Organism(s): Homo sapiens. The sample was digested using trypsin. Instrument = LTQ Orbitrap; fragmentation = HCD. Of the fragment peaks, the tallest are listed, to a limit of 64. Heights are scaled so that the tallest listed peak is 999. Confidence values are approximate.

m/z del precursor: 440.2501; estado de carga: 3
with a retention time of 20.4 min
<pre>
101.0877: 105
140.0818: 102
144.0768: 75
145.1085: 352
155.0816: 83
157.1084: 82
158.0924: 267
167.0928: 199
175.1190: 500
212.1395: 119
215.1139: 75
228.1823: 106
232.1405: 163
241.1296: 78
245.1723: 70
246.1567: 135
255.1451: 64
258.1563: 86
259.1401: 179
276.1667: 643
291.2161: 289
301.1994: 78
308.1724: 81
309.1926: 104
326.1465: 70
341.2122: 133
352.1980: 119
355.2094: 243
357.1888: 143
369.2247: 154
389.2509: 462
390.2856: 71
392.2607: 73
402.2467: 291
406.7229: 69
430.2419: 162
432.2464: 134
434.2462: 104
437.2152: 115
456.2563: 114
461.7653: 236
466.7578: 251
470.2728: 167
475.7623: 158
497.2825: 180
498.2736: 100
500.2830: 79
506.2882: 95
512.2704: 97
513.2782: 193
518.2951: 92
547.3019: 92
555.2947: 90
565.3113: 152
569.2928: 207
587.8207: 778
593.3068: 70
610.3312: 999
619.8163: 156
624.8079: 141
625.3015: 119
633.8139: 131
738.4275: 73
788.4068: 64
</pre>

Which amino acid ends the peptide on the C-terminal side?
The residue is arginine (R).

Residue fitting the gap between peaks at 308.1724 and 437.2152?
The separation is 129.0428, consistent with glutamate (E) at residue mass 129.0426.

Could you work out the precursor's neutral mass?
Computed: 1317.728 Da. Method: (m/z − 1.00728) × 3.

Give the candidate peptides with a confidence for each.
[iTRAQ4plex]-YEK[iTRAQ4plex]PGSPPR (prob. 99%)

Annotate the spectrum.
[(145.1085, "whole tag"), (157.1084, "y1-H2O"), (158.0924, "y1-NH3"), (175.1190, "y1"), (255.1451, "y2-NH3"), (308.1724, "b1"), (352.1980, "y3-NH3"), (355.2094, "b3++"), (369.2247, "y3"), (432.2464, "b5++"), (434.2462, "prec-H2O+++"), (437.2152, "b2"), (456.2563, "y4"), (466.7578, "b6-H2O++"), (475.7623, "b6++"), (497.2825, "y8-H2O++"), (506.2882, "y8++"), (513.2782, "y5"), (593.3068, "y6-NH3"), (610.3312, "y6")]